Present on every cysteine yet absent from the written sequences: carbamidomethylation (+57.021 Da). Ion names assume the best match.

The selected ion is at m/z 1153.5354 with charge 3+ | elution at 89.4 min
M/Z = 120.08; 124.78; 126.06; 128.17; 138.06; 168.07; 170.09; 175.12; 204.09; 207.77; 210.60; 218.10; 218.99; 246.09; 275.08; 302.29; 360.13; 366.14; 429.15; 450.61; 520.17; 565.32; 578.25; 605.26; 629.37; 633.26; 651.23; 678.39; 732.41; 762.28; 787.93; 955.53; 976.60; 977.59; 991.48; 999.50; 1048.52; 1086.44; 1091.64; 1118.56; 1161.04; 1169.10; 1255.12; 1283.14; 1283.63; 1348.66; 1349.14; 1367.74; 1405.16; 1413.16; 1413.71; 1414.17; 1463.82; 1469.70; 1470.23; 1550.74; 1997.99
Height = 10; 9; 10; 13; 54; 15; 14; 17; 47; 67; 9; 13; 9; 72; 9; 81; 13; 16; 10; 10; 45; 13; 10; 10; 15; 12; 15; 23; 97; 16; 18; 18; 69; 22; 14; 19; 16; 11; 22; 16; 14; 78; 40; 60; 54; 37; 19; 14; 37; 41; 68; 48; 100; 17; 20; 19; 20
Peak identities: immonium F 120.08; y(1) 175.12; a(2) 218.10; b(2) 246.09; internal-NC 275.08; b(3) 360.13; b(4) 520.17; y(4) 565.32; b(5) 633.26; y(5) 678.39; y(13)++ 732.41; b(6) 762.28; y(14)-H2O++ 787.93; y(8) 976.60; y(18)++ 999.50; y(9) 1091.64; y(21)++ 1169.10; y(24)++ 1283.14; y(25)++ 1348.66; y(26)++ 1413.16; y(13) 1463.82; y(27)++ 1469.70; y(18) 1997.99
Top hit: NMNCIEMGGNPLENSGFEPGAFDGLKLNYLR picked at isotope +1 - low, 45%; alternatively NMNCIEMGGN(deam)PLENSGFEPGAFDGLKLNYLR - low, 45%
Deamidation and a 13C precursor both add about 1 Da.
Taxon: Homo sapiens | Precursor neutral mass: 3457.584 Da (M+1 peak)

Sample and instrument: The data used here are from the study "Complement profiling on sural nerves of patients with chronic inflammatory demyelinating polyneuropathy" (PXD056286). The sample was taken from Homo sapiens. Conditions of this sample: material: sural nerve. The proteins were cleaved with trypsin. Mass spectrometer Q Exactive HF, fragmentation HCD.